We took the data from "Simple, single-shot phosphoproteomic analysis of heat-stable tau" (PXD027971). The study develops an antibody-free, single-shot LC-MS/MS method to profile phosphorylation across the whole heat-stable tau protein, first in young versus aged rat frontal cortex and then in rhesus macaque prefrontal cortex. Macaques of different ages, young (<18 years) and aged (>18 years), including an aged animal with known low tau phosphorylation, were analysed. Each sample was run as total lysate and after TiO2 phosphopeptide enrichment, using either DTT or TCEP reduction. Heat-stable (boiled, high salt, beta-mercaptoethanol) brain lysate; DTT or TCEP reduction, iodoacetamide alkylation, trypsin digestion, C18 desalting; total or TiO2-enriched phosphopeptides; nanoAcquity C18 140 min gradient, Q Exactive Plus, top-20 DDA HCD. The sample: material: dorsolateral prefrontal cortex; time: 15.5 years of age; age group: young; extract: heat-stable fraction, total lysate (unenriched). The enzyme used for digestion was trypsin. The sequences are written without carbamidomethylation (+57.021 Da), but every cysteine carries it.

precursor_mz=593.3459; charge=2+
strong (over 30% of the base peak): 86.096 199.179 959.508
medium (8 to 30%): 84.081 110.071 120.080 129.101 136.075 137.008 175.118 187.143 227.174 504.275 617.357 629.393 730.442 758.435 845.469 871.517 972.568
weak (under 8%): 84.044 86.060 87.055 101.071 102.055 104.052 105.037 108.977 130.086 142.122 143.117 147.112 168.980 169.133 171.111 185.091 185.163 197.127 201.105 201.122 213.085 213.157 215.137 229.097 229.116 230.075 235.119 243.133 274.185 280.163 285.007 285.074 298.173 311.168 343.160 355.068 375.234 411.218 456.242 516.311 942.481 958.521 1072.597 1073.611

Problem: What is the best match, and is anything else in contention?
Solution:
1) IINDLLQ(deam)SLR	0.99

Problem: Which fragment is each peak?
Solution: 86.096 imm. L/I; 959.508 y_8; 199.179 a_2; 617.357 y_5; 730.442 y_6; 227.174 b_2; 845.469 y_7; 504.275 y_4; 175.118 y_1; 343.160 internal IND; 375.234 y_3; 201.122 internal SL; 215.137 internal LQ(deam)-CO; 942.481 y_8-NH3; 1072.597 y_9; 456.242 b_4; 229.116 internal DL; 230.075 internal ND; 243.133 internal LQ(deam); 87.055 imm. N

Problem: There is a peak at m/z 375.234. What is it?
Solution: The identity of the m/z 375.234 peak is y_3: the last 3 residues (SLR), charge 1+.

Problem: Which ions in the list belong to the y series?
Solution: y1, y3, y4, y5, y6, y7, y8 and y9.